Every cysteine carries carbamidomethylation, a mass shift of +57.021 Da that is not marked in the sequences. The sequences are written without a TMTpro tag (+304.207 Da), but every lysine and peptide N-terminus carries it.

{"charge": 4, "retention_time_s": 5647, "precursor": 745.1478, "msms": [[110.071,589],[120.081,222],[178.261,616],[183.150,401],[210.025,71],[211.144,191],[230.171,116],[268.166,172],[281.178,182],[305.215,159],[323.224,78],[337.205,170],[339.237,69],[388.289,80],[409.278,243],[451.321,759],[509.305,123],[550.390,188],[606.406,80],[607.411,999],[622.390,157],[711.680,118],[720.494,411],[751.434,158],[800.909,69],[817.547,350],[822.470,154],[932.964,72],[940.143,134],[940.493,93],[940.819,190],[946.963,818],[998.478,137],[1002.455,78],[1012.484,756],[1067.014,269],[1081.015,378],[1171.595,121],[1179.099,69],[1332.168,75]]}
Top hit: FGIEAFSDCLRYEMHPLGVK (confident)
Mods: only the fixed ones | Theoretical neutral mass: 2976.5487 Da | Cleavages seen: 13 of 19 | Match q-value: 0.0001 | Protein: D-beta-hydroxybutyrate dehydrogenase, mitochondrial (Bdh1, Q80XN0) | Position in protein: 213-232 | Order not fixed by the main ion series: F1-G2, F6-D8, C9-R11, Y12-E13
Assignments: {"607.411": "y(3)", "946.963": "b(13)++", "451.321": "y(1)", "1012.484": "b(14)++", "110.071": "imm H", "720.494": "y(4)", "183.150": "internal PL-CO", "1081.015": "b(15)++", "817.547": "y(5)", "409.278": "y(5)++", "120.081": "imm F", "211.144": "internal PL", "550.390": "y(2)", "268.166": "internal PLG", "305.215": "cleaved tag", "751.434": "b(4)", "622.390": "b(3)", "822.470": "b(5)", "509.305": "b(2)", "1171.595": "b(8)", "800.909": "b(11)++"}

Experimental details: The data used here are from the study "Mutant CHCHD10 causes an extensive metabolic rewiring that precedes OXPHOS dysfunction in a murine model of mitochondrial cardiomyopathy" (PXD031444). Organism: Mus musculus. Sample details: material: heart. The sample was digested using trypsin. Which instrument and fragmentation? Orbitrap Fusion Lumos and HCD.